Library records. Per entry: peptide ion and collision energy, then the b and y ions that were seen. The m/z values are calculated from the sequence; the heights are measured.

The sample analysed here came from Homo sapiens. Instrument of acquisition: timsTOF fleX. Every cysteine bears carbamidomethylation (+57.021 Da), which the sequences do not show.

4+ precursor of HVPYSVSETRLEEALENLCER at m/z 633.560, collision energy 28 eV
237.135 67 b_2
304.162 60 y_2
464.192 100 y_3
467.227 96 y_7²⁺
497.251 33 b_4
500.740 65 b_9²⁺
577.276 73 y_4
584.283 19 b_5
683.351 55 b_6
691.319 47 y_5
699.854 79 b_12²⁺
764.376 62 b_13²⁺
766.380 63 y_12²⁺
799.894 73 b_14²⁺
816.904 82 y_13²⁺
820.362 92 y_6
856.436 55 b_15²⁺
881.425 78 y_14²⁺
899.426 19 b_8
920.957 52 b_16²⁺
924.941 75 y_15²⁺
933.446 28 y_7
977.979 62 b_17²⁺
1004.483 41 y_8
1398.701 44 b_12

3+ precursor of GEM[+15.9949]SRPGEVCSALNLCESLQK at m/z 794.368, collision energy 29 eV
475.287 37 y_4
577.240 99 b_5
588.308 73 y_10²⁺
603.748 35 b_11²⁺
604.330 31 y_5
639.266 92 b_12²⁺
695.808 93 b_13²⁺
711.839 80 y_12²⁺
752.830 80 b_14²⁺
764.361 65 y_6
809.372 71 b_15²⁺
860.357 49 b_8
877.445 48 y_7
902.932 59 y_16²⁺
959.425 100 b_9
991.488 73 y_8
1104.572 13 y_9
1117.996 76 b_20²⁺
1175.609 52 y_10
1277.525 48 b_12

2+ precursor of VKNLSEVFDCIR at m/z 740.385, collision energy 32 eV
228.171 74 b_2
342.214 72 b_3
455.298 81 b_4
542.330 17 b_5
563.261 46 y_4
671.372 100 b_6
710.329 40 y_5
770.441 32 b_7
809.397 65 y_6
917.509 9 b_8
938.440 38 y_7
1025.472 9 y_8
1138.556 38 y_9
1192.567 19 b_10
1252.599 20 y_10
1305.651 49 b_11
1380.694 37 y_11